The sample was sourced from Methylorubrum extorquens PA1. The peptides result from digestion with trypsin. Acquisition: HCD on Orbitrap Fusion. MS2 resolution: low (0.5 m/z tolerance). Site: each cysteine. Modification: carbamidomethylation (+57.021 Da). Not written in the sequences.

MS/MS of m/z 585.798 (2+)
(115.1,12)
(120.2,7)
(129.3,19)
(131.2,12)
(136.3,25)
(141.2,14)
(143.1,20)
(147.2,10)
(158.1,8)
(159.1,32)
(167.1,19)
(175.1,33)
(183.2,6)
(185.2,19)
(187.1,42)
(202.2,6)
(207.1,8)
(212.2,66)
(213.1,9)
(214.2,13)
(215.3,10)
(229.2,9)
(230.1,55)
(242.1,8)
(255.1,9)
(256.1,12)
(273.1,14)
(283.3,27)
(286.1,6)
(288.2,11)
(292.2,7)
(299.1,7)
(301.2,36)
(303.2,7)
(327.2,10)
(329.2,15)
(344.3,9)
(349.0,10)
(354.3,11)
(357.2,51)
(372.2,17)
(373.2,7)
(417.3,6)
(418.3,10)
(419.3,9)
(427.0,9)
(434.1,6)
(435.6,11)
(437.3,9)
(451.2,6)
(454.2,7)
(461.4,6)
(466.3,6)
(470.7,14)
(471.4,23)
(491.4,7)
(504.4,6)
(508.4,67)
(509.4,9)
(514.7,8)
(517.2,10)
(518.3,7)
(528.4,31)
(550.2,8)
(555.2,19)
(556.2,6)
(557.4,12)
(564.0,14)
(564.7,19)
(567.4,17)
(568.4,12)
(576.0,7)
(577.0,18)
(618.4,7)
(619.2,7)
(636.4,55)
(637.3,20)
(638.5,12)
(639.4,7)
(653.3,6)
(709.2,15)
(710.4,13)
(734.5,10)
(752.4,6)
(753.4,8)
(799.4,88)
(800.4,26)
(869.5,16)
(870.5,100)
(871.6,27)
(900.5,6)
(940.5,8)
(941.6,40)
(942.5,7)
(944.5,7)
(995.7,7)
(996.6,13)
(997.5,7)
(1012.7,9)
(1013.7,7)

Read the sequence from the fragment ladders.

Precursor m/z 585.798 at 2+ works out to 1169.581 Da neutral mass.

From a start of water plus a proton (19.018), the y ions read from the C-terminal end:
y1 175.1: +156.1 = R
y2 288.2: +113.1 = L/I
y3 451.2: +163.0 = Y
y4 508.4: +57.2 = G
y5 636.4: +128.0 = K/Q
y6 799.4: +163.0 = Y
y7 870.5: +71.1 = A
y8 941.6: +71.1 = A
What is left from the last y ion to MH+: 229.0 = a gap, perhaps D + N, or K/Q + T

b ions, from the N-terminus, starting at a proton (1.007):
b2 159.1: +158.1 = a gap, perhaps A + S, or G + T
b3 230.1: +71.0 = A
b4 301.2: +71.1 = A
b5 372.2: +71.0 = A
b ion 996.6: +624.4 = an unassigned stretch
Final b -> MH+ less water: 156.0 = R

The steps fix [gap 158.1]AAAY(K/Q)GYLR, where a mass stands for residues that they leave open. Each L may be isoleucine.

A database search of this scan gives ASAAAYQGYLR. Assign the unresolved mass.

- AS: calculated 158.069, observed 158.1
Total: 1169.583 Da calculated, 1169.581 Da from the precursor.

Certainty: near certain, 99%
Fragment annotation: {"131.2": "a2", "141.2": "b2-18", "158.1": "y1-17", "159.1": "b2", "175.1": "y1", "202.2": "a3", "212.2": "b3-18", "230.1": "b3", "273.1": "a4", "283.3": "b4-18", "288.2": "y2", "301.2": "b4", "344.3": "a5", "354.3": "b5-18", "372.2": "b5", "451.2": "y3", "471.4": "y8(2+)", "491.4": "y4-17", "508.4": "y4", "509.4": "y4 iso1", "517.2": "b6-18", "577.0": "parent-18(2+)", "618.4": "y5-18", "636.4": "y5", "637.3": "y5 iso1", "799.4": "y6", "800.4": "y6 iso1", "870.5": "y7", "871.6": "y7 iso1", "941.6": "y8", "942.5": "y8 iso1", "996.6": "b10", "997.5": "b10 iso1"}